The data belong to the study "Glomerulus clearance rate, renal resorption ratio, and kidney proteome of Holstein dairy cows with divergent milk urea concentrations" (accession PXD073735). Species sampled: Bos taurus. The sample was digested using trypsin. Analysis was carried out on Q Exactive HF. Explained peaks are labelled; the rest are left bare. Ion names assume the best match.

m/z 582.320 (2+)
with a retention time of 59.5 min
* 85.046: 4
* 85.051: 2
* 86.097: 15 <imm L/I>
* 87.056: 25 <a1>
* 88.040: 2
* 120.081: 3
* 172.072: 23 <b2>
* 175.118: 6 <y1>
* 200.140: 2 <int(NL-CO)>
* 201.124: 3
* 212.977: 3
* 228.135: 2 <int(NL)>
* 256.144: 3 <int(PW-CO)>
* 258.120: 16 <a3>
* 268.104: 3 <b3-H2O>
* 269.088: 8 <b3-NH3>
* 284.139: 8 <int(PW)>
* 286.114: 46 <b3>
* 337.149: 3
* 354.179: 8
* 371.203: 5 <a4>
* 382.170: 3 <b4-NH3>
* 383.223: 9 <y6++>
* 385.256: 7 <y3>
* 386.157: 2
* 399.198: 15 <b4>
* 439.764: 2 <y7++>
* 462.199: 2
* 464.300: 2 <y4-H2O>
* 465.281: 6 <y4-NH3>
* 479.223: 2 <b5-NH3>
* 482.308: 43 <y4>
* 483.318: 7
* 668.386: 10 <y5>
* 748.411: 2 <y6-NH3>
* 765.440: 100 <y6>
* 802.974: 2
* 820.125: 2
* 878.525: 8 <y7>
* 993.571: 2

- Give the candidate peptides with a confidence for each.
  NGNLPWPPLR
Match confidence: near certain, 99%
Alternative assignments: none in contention